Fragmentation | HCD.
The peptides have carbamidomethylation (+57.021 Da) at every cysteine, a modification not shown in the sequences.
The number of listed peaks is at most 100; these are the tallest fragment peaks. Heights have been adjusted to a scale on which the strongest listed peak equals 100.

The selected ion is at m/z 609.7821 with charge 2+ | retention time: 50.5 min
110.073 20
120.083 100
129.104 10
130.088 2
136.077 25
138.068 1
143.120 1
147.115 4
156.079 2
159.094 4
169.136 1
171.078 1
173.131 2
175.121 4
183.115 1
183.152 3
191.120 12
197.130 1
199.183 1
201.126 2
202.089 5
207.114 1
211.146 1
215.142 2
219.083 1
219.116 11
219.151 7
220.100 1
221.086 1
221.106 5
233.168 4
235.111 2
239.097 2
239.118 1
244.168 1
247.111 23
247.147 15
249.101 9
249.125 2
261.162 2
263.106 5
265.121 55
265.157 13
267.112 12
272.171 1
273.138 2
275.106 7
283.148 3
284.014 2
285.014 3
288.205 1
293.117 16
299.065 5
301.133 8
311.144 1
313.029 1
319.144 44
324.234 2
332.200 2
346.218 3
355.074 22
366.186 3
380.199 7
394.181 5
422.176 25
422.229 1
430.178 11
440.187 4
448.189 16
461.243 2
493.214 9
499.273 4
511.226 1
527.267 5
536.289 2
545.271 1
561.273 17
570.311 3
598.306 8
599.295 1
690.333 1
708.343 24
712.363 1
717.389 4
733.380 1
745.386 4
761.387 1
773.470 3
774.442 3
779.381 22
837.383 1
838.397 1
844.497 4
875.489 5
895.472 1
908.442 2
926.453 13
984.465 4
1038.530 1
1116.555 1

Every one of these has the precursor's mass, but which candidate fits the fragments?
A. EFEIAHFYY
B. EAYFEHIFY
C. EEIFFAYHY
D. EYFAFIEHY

D.

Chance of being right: 99%
Peak labels:
120.08 → Imm-F
265.12 → a2
319.14 → y2
422.18 → b3-H2O
136.08 → Imm-Y
708.34 → y5
779.38 → y6
110.07 → Imm-H
561.27 → y4
293.12 → b2
448.19 → y3
926.45 → y7
267.11 → EH internal
191.12 → FA-CO internal
219.12 → FA internal
430.18 → y3-H2O
493.21 → b4-H2O
249.10 → EH-H2O internal
301.13 → y2-H2O
380.20 → IEH internal
275.11 → b2-H2O
527.27 → FIEH internal
440.19 → b3
233.17 → FI-CO internal
366.19 → FAF internal
283.15 → YF-CO internal
461.24 → AFIE internal
332.20 → AFI internal
261.16 → FI internal
908.44 → y7-H2O
690.33 → y5-H2O
511.23 → b4
239.12 → EH-CO internal
311.14 → YF internal